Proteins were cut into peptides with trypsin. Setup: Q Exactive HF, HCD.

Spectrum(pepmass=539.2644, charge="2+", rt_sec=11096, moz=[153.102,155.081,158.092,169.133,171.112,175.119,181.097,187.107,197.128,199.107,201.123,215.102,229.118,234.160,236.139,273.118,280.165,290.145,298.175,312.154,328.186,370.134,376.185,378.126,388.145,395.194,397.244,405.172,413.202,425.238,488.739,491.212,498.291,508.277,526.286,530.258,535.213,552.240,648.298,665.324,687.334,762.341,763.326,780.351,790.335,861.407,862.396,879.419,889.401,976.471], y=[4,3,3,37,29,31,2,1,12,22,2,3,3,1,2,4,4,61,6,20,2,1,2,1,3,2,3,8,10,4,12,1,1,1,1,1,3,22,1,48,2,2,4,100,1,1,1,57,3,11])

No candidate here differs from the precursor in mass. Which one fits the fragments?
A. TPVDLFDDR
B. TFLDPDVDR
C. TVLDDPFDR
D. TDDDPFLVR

Answer: A, TPVDLFDDR.

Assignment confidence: 99%
Interpreted peaks: 175.119: y1; 290.145: y2; 405.172: y3; 552.240: y4; 665.324: y5; 780.351: y6; 879.419: y7; 976.471: y8; 488.739: y8^2; 199.107: b2; 298.175: b3; 413.202: b4; 526.286: b5; 158.092: y1-NH3; 273.118: y2-NH3; 388.145: y3-NH3; 535.213: y4-NH3; 648.298: y5-NH3; 762.341: y6-H2O; 763.326: y6-NH3; 861.407: y7-H2O; 862.396: y7-NH3; 181.097: b2-H2O; 280.165: b3-H2O; 395.194: b4-H2O; 508.277: b5-H2O; 171.112: a2; 498.291: a5; 530.258: precursor-H2O^2; 169.133: int PV-CO; 187.107: int VD-CO; 197.128: int PV; 201.123: int DL-CO; 215.102: int VD; 229.118: int DL; 312.154: int PVD; 328.186: int VDL; 376.185: int DLF; 378.126: int FDD; 425.238: int PVDL; 491.212: int DLFD; 687.334: int PVDLFD